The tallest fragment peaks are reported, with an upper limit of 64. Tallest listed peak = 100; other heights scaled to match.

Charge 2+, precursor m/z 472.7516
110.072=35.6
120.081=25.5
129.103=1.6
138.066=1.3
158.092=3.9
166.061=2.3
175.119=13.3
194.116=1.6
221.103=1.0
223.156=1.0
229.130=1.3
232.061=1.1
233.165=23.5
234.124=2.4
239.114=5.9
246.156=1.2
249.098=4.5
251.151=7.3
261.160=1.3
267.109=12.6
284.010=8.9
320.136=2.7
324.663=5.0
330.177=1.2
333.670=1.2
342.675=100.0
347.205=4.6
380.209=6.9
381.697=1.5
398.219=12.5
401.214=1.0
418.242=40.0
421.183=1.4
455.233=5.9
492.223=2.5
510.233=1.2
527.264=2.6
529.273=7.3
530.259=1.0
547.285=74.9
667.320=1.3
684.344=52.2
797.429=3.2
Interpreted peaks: 175.119 y_1, 246.156 y_2, 347.205 y_3, 418.242 y_4, 547.285 y_5, 684.344 y_6, 342.675 y_6^2, 797.429 y_7, 261.160 b_2, 398.219 b_3, 527.264 b_4, 158.092 y_1-17, 229.130 y_2-17, 330.177 y_3-17, 401.214 y_4-17, 529.273 y_5-18, 530.259 y_5-17, 667.320 y_6-17, 333.670 y_6-18^2, 380.209 b_3-18, 233.165 a_2, 223.156 internal LH-28, 239.114 internal HE-28, 249.098 internal HE-18, 251.151 internal LH, 267.109 internal HE, 110.072 imm(H), 120.081 imm(F)
First choice: FLHEATAR (prob. 0.99)
Formula: C42H65N13O12; Calculated monoisotopic mass: 943.4876 Da; Precursor error: +1.1 ppm; Share of listed intensity explained: 92%; Bond coverage: 7 of 7; Neutral mass: 943.489 Da; Order not shown by the fragments: none

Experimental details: Taxon: Homo sapiens. Fragmentation technique: HCD.